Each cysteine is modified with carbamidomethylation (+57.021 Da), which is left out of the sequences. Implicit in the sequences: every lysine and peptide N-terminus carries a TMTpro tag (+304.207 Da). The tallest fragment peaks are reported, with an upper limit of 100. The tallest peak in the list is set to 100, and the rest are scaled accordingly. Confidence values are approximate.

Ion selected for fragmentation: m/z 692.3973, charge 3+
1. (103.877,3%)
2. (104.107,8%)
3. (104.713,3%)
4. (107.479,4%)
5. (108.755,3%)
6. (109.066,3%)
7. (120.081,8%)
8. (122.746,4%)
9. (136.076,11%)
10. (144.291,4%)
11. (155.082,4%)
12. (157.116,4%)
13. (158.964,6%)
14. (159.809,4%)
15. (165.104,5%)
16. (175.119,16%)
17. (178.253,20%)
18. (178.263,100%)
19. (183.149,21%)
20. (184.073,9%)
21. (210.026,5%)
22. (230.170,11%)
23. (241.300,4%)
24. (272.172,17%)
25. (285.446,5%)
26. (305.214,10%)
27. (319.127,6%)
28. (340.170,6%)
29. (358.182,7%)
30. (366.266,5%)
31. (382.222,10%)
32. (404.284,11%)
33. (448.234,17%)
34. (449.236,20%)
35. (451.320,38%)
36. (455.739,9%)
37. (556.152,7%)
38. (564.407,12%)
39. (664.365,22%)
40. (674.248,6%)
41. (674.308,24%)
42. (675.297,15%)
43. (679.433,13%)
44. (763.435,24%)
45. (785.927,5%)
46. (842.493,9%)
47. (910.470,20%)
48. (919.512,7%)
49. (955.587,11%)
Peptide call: VMEVM(ox)PLIYDLK
Chance of being right: 99%
Monoisotopic mass: 2074.1704 Da
Bonds covered: 9 of 11
Taxon: Mus musculus
Precursor neutral mass: 2074.170 Da
Annotated peaks: 136.076 (immonium Y); 305.214 (tag ion); 358.182 (int. M(ox)PL); 404.284 (b1+); 451.320 (y1+); 564.407 (y2+); 664.365 (b3+); 679.433 (y3+); 763.435 (b4+); 842.493 (y4+); 910.470 (b5+); 955.587 (y5+)

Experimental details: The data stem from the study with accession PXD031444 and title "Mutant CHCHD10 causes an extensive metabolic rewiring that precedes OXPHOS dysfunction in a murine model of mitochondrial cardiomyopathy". Sampled organism(s): Mus musculus. The sample was digested using trypsin. Fragmentation: HCD; instrument: Orbitrap Fusion Lumos.